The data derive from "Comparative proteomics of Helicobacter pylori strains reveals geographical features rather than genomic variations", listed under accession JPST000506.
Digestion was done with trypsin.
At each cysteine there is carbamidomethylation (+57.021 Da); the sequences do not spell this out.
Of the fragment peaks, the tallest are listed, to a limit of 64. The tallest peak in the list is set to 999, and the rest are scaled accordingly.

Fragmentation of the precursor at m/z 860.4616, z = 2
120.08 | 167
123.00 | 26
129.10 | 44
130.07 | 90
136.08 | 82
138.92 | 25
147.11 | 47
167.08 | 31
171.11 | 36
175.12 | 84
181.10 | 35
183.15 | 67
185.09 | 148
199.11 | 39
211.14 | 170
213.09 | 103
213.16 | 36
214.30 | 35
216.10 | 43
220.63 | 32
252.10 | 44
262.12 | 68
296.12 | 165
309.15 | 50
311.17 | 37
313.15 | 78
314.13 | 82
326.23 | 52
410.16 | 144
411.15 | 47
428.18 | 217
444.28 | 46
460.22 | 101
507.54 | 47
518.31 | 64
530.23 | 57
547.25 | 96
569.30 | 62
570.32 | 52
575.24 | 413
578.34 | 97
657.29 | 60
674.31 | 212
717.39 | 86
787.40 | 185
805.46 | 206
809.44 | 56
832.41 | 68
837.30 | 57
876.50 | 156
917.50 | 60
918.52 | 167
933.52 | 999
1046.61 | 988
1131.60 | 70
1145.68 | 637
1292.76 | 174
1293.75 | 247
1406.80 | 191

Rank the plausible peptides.
DPTNFVLGANIAGFRK [firm, 99%]

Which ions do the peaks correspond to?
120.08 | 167 immonium F
123.00 | 26 n/a
129.10 | 44 y1-H2O
130.07 | 90 n/a
136.08 | 82 n/a
138.92 | 25 n/a
147.11 | 47 y1
167.08 | 31 n/a
171.11 | 36 internal-LG
175.12 | 84 n/a
181.10 | 35 internal-PT-H2O
183.15 | 67 n/a
185.09 | 148 a2
199.11 | 39 internal-PT
211.14 | 170 n/a
213.09 | 103 b2
213.16 | 36 internal-VL
214.30 | 35 n/a
216.10 | 43 internal-TN
220.63 | 32 n/a
252.10 | 44 n/a
262.12 | 68 internal-NF
296.12 | 165 b3-H2O
309.15 | 50 n/a
311.17 | 37 n/a
313.15 | 78 internal-PTN
314.13 | 82 b3
326.23 | 52 n/a
410.16 | 144 b4-H2O
411.15 | 47 b4-NH3
428.18 | 217 b4
444.28 | 46 n/a
460.22 | 101 internal-PTNF
507.54 | 47 n/a
518.31 | 64 n/a
530.23 | 57 n/a
547.25 | 96 a5
569.30 | 62 n/a
570.32 | 52 n/a
575.24 | 413 b5
578.34 | 97 y5
657.29 | 60 b6-NH3
674.31 | 212 b6
717.39 | 86 n/a
787.40 | 185 b7
805.46 | 206 y7
809.44 | 56 n/a
832.41 | 68 n/a
837.30 | 57 n/a
876.50 | 156 y8
917.50 | 60 n/a
918.52 | 167 n/a
933.52 | 999 y9
1046.61 | 988 y10
1131.60 | 70 n/a
1145.68 | 637 y11
1292.76 | 174 y12
1293.75 | 247 y12 isotope
1406.80 | 191 y13

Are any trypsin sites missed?
Yes: after R15 (1 in all).

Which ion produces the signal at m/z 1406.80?
The ion y13 gives the peak at m/z 1406.80; it corresponds to the last 13 residues (NFVLGANIAGFRK), charge 1+.